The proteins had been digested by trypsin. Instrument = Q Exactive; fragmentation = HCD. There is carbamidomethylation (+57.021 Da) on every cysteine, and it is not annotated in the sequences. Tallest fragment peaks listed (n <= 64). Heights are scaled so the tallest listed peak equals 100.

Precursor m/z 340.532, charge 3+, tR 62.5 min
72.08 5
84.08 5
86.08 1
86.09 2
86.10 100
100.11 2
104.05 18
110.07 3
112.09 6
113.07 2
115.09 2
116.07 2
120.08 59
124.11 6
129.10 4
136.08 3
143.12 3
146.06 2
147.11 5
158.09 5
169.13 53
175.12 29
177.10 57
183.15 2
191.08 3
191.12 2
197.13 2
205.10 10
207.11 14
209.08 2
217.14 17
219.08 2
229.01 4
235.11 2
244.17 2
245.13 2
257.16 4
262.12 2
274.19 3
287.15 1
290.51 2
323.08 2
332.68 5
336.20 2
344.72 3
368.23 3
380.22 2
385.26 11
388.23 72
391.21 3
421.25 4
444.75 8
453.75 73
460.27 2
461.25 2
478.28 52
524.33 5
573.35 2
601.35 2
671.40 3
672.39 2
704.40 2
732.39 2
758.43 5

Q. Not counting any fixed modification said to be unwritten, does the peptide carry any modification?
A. No, nothing to report.

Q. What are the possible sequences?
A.
1. LMSFRPIR | 99%

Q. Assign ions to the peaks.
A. imm L/I 86.10 | imm M 104.05 | imm R-NH3 112.09 | imm F 120.08 | y1-NH3 158.09 | y1 175.12 | int. MS-CO 191.08 | int. SF-CO 207.11 | a2 217.14 | int. MS 219.08 | int. SF 235.11 | b2 245.13 | y5-NH3++ 336.20 | y5++ 344.72 | y3-NH3 368.23 | y3 385.26 | y6++ 388.23 | int. SFR 391.21 | y7-H2O++ 444.75 | y7++ 453.75 | y4-NH3 524.33 | y5-NH3 671.40 | b6 732.39 | y6-NH3 758.43

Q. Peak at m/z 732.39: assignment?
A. m/z 732.39 is labelled b6, which refers to the first 6 residues (LMSFRP), charge 1+.

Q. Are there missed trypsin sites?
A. None.

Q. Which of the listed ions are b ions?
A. b2 and b6.

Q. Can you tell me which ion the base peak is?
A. m/z 86.10: imm L/I, the immonium ion of leucine or isoleucine.